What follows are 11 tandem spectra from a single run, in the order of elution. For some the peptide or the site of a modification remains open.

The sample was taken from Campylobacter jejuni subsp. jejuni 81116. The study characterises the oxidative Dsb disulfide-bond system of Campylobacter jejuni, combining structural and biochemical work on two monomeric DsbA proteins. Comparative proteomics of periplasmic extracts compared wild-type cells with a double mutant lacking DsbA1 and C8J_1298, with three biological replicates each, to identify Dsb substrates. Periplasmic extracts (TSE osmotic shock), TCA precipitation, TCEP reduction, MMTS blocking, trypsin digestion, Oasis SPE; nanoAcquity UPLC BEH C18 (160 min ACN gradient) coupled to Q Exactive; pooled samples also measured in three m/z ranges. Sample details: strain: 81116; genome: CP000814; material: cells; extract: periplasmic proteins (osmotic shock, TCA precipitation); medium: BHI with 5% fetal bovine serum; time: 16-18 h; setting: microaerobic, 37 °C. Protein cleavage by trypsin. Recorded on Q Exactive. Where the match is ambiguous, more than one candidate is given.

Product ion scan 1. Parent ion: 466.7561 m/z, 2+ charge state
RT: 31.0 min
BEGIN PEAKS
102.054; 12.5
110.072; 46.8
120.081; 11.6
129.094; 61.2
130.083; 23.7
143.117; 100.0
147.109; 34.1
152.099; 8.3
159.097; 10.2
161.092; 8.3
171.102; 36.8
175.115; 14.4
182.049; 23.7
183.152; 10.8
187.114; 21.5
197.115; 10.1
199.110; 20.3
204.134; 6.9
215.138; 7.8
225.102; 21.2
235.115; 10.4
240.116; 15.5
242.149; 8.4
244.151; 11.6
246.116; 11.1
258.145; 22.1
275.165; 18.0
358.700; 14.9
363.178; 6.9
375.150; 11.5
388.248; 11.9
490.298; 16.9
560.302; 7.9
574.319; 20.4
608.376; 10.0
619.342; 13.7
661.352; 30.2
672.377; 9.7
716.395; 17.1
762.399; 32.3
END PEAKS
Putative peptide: GLTSGEIQK (85%)
Modified residues: none
Chemical formula: C39H69N11O15
Backbone bonds with an ion: 4 of 8
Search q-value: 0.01
From protein: Isoleucine--tRNA ligase (ileS, P41257)
Location: 277-285
Order not fixed by the main ion series: G1-L2, G5-E6, I7-K9
Peak annotations: 102.054 -> immonium E | 143.117 -> a2 | 258.145 -> y2-NH3 | 375.150 -> int. TSGE | 388.248 -> y3 | 574.319 -> y5 | 661.352 -> y6 | 762.399 -> y7

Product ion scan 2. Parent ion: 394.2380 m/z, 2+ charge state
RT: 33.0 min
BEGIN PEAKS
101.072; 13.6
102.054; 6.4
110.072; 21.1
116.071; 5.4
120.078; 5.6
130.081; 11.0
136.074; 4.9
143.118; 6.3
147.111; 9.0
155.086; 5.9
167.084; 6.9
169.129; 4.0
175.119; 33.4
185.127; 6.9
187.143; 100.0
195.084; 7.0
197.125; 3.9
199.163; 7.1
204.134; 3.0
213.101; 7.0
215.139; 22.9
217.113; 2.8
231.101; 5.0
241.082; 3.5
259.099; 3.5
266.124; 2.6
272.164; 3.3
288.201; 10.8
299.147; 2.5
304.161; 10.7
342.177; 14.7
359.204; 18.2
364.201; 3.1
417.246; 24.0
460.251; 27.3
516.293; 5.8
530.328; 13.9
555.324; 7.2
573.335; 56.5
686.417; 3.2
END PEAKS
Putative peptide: TLITPSR (90%)
Modified residues: none
Chemical formula: C34H62N10O11
Backbone bonds with an ion: 5 of 6
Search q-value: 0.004
Order not fixed by the main ion series: P5-S6
Peak annotations: 175.119 -> y1 | 187.143 -> a2 | 197.125 -> b2-H2O | 215.139 -> b2 | 342.177 -> y3-NH3 | 359.204 -> y3 | 460.251 -> y4 | 555.324 -> y5-H2O | 573.335 -> y5 | 686.417 -> y6

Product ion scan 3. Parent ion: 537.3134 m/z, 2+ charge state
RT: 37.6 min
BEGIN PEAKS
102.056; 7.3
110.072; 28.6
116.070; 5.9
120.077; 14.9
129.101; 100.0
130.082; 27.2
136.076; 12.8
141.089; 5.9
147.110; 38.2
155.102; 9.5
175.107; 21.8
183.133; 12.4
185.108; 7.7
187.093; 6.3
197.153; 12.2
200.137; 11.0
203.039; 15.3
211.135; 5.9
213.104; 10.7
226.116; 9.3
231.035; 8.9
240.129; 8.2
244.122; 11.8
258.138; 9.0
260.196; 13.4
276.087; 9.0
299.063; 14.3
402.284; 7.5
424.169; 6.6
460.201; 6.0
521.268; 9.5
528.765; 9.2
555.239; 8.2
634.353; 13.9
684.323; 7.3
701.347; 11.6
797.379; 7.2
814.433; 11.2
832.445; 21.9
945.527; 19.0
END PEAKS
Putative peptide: KLEENSIIK (45%); or KIEENSIIK (45%)
The I/L forms fit the peaks equally well.
Peak annotations for the first candidate: 102.056 -> immonium E | 129.101 -> y1-H2O | 260.196 -> y2 | 684.323 -> b6-NH3 | 701.347 -> b6 | 814.433 -> b7 | 832.445 -> y7 | 945.527 -> y8

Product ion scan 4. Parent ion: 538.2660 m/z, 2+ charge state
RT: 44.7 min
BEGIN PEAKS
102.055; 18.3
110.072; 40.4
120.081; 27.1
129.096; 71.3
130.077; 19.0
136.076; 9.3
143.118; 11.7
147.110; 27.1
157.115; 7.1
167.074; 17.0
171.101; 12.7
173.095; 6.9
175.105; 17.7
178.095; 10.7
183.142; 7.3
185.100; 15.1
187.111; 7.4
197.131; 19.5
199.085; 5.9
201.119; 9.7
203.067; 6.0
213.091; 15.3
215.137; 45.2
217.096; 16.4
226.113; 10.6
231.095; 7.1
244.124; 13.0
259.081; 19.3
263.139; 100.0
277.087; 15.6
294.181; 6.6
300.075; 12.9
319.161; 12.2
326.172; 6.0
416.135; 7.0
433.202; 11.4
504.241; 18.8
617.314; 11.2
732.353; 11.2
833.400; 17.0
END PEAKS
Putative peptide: EITDIANGDK (98%)
Modified residues: none
Chemical formula: C44H74N12O19
Backbone bonds with an ion: 7 of 9
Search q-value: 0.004
From protein: Co-chaperonin GroES (groES, A8FMS5)
Location: 46-55
Order not fixed by the main ion series: E1-I2, G8-D9
Peak annotations: 102.055 -> a1 | 147.110 -> y1 | 215.137 -> a2 | 319.161 -> y3 | 326.172 -> b3-H2O | 433.202 -> y4 | 504.241 -> y5 | 617.314 -> y6 | 732.353 -> y7 | 833.400 -> y8

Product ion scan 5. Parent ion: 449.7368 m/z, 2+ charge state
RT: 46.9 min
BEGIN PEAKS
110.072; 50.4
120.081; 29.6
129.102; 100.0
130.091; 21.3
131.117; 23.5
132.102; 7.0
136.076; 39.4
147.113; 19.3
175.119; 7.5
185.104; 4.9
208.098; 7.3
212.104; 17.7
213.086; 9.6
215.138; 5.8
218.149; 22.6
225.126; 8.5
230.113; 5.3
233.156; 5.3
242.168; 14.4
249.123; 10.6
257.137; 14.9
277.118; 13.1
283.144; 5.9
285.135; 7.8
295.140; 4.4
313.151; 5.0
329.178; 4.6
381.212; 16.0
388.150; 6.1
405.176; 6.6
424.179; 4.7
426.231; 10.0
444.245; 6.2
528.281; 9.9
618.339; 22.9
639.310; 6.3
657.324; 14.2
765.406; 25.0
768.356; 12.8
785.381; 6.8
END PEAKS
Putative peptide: LQEFYAK (98%)
Modified residues: none
Chemical formula: C43H63N9O12
Backbone bonds with an ion: 6 of 6
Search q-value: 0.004
Order not fixed by the main ion series: none
Peak annotations: 120.081 -> immonium F | 129.102 -> y1-H2O | 136.076 -> immonium Y | 147.113 -> y1 | 218.149 -> y2 | 225.126 -> b2-NH3 | 381.212 -> y3 | 405.176 -> int. QEF | 528.281 -> y4 | 639.310 -> y5-H2O | 657.324 -> y5 | 768.356 -> y6-NH3 | 785.381 -> y6

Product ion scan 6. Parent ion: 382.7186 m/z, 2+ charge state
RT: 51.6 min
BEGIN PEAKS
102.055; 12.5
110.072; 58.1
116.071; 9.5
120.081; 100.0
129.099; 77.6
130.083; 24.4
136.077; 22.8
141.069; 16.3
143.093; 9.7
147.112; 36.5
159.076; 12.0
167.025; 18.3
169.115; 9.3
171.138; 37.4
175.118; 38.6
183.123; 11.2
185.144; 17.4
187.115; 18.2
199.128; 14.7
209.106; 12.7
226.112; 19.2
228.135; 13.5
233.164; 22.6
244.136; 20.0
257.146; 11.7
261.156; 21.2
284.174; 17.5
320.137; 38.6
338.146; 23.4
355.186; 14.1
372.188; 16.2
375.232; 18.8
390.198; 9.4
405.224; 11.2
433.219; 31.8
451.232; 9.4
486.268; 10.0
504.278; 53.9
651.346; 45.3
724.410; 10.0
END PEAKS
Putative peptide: IFAATNK (65%)
Peak annotations: 120.081 -> immonium F | 147.112 -> y1 | 233.164 -> a2 | 261.156 -> b2 | 486.268 -> b5-H2O | 504.278 -> b5 | 651.346 -> y6

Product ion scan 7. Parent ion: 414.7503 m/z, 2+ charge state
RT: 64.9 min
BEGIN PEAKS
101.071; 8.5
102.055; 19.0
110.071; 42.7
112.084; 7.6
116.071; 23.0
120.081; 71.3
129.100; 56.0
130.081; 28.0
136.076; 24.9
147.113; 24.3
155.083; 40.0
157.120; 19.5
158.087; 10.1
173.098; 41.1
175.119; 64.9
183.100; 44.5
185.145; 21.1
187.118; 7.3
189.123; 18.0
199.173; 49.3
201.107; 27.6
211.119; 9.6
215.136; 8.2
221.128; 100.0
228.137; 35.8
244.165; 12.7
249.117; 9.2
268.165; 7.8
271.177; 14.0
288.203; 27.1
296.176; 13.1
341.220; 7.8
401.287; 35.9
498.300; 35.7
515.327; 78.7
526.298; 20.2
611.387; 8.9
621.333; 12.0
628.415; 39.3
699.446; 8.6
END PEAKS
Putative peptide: EALNLIR (98%)
Modified residues: none
Chemical formula: C36H65N11O11
Backbone bonds with an ion: 6 of 6
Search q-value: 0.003
Order not fixed by the main ion series: none
Peak annotations: 102.055 -> a1 | 175.119 -> y1 | 271.177 -> y2-NH3 | 288.203 -> y2 | 341.220 -> int. LNL | 401.287 -> y3 | 498.300 -> y4-NH3 | 515.327 -> y4 | 611.387 -> y5-NH3 | 628.415 -> y5 | 699.446 -> y6

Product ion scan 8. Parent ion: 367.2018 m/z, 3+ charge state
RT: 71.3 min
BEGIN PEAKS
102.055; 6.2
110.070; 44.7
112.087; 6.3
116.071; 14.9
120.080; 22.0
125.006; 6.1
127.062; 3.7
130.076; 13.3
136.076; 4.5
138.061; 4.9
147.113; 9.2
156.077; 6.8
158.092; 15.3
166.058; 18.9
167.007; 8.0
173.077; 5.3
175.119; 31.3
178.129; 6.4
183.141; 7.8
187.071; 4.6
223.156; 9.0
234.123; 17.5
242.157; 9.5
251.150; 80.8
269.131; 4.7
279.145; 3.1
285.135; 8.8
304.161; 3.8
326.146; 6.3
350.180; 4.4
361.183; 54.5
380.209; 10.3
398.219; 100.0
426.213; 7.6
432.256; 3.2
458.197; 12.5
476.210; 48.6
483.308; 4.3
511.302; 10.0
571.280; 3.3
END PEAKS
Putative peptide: LHFIIDGER (98%)
Modified residues: none
Chemical formula: C50H78N14O14
Backbone bonds with an ion: 7 of 8
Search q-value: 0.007
From protein: Adenylate kinase (adk, A8FL60)
Location: 165-173
Order not fixed by the main ion series: L1-H2
Peak annotations: 102.055 -> immonium E | 110.070 -> immonium H | 112.087 -> immonium R-NH3 | 120.080 -> immonium F | 158.092 -> y1-NH3 | 175.119 -> y1 | 187.071 -> int. GE | 223.156 -> a2 | 251.150 -> b2 | 285.135 -> int. HF | 304.161 -> y2 | 361.183 -> y3 | 380.209 -> b3-H2O | 398.219 -> b3 | 458.197 -> y4-H2O | 476.210 -> y4 | 483.308 -> a4 | 511.302 -> b4 | 571.280 -> y5-H2O

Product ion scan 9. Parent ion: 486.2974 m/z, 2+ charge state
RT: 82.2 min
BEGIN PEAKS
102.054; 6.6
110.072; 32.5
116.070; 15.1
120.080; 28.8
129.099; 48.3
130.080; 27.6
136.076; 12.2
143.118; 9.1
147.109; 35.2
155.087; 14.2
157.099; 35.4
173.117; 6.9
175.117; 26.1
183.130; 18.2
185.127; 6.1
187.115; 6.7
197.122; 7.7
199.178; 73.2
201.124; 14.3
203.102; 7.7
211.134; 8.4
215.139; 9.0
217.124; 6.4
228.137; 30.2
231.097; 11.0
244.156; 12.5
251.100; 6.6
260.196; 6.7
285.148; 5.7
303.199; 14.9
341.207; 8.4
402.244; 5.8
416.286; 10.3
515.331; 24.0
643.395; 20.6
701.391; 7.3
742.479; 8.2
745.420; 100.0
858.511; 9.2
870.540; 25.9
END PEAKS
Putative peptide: LITELNLR (80%)
Peak annotations: 102.054 -> immonium E | 175.117 -> y1 | 199.178 -> a2 | 402.244 -> y3 | 515.331 -> y4 | 745.420 -> y6 | 858.511 -> y7

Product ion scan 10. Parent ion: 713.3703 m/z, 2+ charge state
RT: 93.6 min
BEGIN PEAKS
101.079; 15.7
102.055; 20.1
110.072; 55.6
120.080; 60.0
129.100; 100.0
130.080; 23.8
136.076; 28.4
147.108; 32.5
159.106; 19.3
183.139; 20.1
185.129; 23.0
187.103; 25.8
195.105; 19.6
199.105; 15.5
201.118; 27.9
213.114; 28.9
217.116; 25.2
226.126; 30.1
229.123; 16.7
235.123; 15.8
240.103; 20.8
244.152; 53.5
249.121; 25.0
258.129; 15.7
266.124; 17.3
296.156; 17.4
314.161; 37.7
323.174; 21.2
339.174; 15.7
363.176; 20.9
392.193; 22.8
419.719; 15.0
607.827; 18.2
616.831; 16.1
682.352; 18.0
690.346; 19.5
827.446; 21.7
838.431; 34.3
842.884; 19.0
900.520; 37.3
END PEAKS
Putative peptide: DLGEALENPAQIR (60%)
Peak annotations: 102.055 -> immonium E | 827.446 -> y7

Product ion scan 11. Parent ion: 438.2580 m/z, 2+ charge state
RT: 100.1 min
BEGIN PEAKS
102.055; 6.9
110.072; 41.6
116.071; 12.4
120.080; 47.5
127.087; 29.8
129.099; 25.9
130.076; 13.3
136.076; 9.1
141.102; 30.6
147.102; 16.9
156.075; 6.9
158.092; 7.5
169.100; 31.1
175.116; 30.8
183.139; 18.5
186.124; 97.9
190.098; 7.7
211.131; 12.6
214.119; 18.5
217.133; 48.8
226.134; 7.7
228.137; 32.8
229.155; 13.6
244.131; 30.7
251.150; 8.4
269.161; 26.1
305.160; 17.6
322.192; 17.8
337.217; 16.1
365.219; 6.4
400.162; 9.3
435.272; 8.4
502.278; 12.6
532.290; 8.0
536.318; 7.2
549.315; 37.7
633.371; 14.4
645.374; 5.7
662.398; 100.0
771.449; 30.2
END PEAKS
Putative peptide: NVLNIFR (95%)
Modified residues: none
Chemical formula: C40H66N12O10
Backbone bonds with an ion: 4 of 6
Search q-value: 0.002
Order not fixed by the main ion series: N1-V2, I5-F6
Peak annotations: 120.080 -> immonium F | 158.092 -> y1-NH3 | 175.116 -> y1 | 186.124 -> a2 | 214.119 -> b2 | 305.160 -> y2-NH3 | 435.272 -> y3 | 532.290 -> y4-NH3 | 536.318 -> b5-H2O | 549.315 -> y4 | 645.374 -> y5-NH3 | 662.398 -> y5